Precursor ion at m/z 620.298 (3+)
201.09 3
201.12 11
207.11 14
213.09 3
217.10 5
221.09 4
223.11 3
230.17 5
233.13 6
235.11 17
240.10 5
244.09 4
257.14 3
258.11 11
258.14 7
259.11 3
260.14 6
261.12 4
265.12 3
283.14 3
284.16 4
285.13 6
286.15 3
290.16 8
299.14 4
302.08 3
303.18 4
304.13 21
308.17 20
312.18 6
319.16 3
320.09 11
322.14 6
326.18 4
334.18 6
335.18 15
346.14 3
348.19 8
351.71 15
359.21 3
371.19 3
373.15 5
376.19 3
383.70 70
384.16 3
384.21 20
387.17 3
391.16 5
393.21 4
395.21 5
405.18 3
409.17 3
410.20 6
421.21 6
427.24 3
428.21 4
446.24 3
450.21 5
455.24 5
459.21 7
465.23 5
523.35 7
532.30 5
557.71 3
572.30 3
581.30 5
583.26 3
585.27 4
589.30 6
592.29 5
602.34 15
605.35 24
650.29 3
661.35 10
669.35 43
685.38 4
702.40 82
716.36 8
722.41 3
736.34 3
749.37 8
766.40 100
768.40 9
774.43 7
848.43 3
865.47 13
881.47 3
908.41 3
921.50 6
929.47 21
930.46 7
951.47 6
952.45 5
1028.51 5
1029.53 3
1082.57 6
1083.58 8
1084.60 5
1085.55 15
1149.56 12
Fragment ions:
m/z 312.18: y2
m/z 459.21: y3
m/z 572.30: y4
m/z 669.35: y5
m/z 335.18: y5++
m/z 766.40: y6
m/z 383.70: y6++
m/z 929.47: y7
m/z 465.23: y7++
m/z 1149.56: y9
m/z 322.14: b3
m/z 409.17: b4
m/z 605.35: y5-CH4SO
m/z 303.18: y5-CH4SO++
m/z 702.40: y6-CH4SO
m/z 749.37: y6-NH3
m/z 865.47: y7-CH4SO
m/z 1085.55: y9-CH4SO
m/z 304.13: b3-H2O
m/z 391.16: b4-H2O
m/z 421.21: internal SLGY
m/z 592.29: internal PPIM[+15.9949]H
Ranked matches:
  SSFSTSLGYYPPIM[+15.9949]HR [0.99]
Modifications: oxidation on M14; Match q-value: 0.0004; Precursor neutral mass: 1857.872 Da

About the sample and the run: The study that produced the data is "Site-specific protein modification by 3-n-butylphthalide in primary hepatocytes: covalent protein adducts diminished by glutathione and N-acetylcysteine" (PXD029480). Sample source (organism): Rattus norvegicus. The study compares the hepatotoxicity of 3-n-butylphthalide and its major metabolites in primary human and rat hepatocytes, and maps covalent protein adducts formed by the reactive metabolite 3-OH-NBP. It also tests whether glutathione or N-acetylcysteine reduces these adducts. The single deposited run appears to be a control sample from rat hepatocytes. The peptides come from proteins digested with trypsin. The instrument in this experiment was Q Exactive HF-X.